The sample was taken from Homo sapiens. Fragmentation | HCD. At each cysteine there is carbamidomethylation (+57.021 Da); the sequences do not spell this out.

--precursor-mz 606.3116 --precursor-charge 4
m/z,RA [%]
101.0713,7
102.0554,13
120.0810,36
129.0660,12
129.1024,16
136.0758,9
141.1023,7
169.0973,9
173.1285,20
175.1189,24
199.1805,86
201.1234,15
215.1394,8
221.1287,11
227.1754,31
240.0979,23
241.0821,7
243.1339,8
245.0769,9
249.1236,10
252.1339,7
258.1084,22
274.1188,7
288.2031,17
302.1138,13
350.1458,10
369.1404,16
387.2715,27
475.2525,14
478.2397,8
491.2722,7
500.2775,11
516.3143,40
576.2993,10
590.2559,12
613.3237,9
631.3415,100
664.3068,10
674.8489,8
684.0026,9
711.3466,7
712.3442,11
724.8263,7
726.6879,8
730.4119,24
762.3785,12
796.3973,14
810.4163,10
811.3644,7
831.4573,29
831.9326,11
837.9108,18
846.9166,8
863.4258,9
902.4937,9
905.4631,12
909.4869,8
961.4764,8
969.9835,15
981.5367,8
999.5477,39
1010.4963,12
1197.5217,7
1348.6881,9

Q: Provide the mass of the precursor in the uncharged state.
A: Result 2421.217 Da; calc: (m/z − 1.00728) × 4.

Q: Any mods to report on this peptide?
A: Yes. The peptide carries the following: carbamylation on the N-terminus and deamidation on Q1.

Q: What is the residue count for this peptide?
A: Residue count: 21.

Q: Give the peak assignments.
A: 175.12 [y1 +R], 288.20 [y2 +L], 387.27 [y3 +V], 516.31 [y4 +E], 631.34 [y5 +D], 730.41 [y6 +V], 831.46 [y7 +T], 902.49 [y8 +A], 999.55 [y9 +P], 500.28 [y9^2], 1348.69 [y12 +PHD], 674.85 [y12^2], 712.34 [b12^2], 796.40 [b14^2 +PA], 846.92 [b15^2 +T], 981.54 [y9-18], 491.27 [y9-18^2], 837.91 [b15-18^2], 141.10 [int(PA-28)], 169.10 [int(PA)], 173.13 [int(TV-28)], 201.12 [int(TV)], 245.08 [int(DE)], 350.15 [int(PHD)], 478.24 [int(KPHD)], 102.06 [E immonium], 120.08 [F immonium]

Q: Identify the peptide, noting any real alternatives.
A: (+43.01)-Q(+0.98)EFADVIVKPHDPATVDEVLR
Confidence: very strong

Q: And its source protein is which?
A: Cornulin (CRNN, Q9UBG3), residues 39 to 59.